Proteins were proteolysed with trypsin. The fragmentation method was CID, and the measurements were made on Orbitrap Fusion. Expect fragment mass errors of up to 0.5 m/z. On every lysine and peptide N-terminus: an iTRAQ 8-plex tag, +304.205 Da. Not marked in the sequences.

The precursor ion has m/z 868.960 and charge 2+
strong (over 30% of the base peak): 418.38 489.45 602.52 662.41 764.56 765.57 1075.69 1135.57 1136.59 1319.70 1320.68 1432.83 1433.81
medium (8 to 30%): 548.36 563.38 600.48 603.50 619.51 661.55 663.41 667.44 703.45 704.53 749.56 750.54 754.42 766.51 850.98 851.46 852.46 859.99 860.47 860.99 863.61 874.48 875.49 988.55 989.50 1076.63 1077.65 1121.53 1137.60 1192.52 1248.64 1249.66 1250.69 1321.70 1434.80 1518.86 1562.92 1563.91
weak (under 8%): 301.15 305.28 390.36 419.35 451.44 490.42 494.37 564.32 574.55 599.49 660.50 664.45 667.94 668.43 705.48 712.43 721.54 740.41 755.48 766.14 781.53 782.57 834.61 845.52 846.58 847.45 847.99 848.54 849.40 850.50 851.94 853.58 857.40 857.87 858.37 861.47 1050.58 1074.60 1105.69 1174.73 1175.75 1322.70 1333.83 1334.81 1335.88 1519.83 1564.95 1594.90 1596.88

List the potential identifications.
LALFNPDVSWDR 0.99

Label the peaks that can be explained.
y5 at 662.41, y11 at 1319.70, y11 isotope at 1320.68, b1 at 418.38, b7 at 1075.69, b3 at 602.52, y9 at 1135.57, b2 at 489.45, y5 isotope at 663.41, b7 isotope at 1076.63, y10 at 1248.64, y10 isotope at 1249.66, b4 at 749.56, y8 at 988.55, y7 at 874.48, y8 isotope at 989.50, b3 isotope at 603.50, b11 isotope at 1563.91, y4 at 563.38, p-H2O++ at 859.99, b11 at 1562.92, b4 isotope at 750.54, y7 isotope at 875.49, b5 at 863.61, b8 at 1174.73, b2 isotope at 490.42, a1 at 390.36, b1 isotope at 419.35, y11++ at 660.50, a3 at 574.55, b8 isotope at 1175.75, a4 at 721.54, y7-NH3 at 857.40, y4 isotope at 564.32, b5-NH3 at 846.58, b5-H2O at 845.52

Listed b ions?
b1, b2, b3, b4, b5, b7, b8 and b11.

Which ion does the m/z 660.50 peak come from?
Peak at m/z 660.50, assigned y11++: the last 11 residues (ALFNPDVSWDR), charge 2+.

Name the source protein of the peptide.
Cytochrome c oxidase subunit NDUFA4 (Ndufa4, A6IDY9), residues 36 to 47 (other genes whose proteins hold it: 1).